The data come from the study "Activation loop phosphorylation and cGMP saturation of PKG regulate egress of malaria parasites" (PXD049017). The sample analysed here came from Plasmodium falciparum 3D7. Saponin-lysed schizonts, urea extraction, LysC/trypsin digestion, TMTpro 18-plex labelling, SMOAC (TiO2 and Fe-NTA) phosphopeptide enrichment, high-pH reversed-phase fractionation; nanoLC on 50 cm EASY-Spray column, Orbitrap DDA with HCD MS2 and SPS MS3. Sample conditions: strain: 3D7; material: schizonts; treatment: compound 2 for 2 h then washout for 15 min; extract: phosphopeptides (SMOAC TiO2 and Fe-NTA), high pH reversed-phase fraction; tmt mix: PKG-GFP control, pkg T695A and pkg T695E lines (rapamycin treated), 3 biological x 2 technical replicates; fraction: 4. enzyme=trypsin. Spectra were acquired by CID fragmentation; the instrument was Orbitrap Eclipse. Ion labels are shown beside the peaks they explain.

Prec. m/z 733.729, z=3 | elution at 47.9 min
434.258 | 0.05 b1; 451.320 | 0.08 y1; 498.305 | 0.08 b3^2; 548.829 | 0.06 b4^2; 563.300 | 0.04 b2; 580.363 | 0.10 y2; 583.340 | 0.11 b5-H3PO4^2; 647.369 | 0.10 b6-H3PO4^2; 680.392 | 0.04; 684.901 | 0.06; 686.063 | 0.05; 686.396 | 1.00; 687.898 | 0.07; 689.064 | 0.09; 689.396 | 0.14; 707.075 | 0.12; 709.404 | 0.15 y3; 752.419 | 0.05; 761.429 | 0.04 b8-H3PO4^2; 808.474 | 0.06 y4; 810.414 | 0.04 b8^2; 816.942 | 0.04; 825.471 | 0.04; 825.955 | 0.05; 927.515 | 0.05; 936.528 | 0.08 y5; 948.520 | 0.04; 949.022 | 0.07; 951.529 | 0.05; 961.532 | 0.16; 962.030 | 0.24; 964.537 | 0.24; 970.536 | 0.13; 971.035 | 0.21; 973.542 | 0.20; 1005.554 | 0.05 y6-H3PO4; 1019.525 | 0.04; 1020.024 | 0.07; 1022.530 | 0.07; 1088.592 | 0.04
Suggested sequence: (tmtpro)-EEK(tmtpro)TS(ph)QVEEK(tmtpro) (prob. 95%)
PTMs: a TMTpro tag on the N-terminus, a TMTpro tag on K3, phosphorylation on S5 and a TMTpro tag on K10
Molecular formula: C73[13C]21H159N16[15N]6O34P
Explained intensity: 24%
Cleavages seen: 9 of 9
Protein: Uncharacterized protein (PF3D7_1467600, A0A144A2Q6)
Position in protein: 494-503
Precursor neutral mass: 2198.165 Da
Order taken from the database: none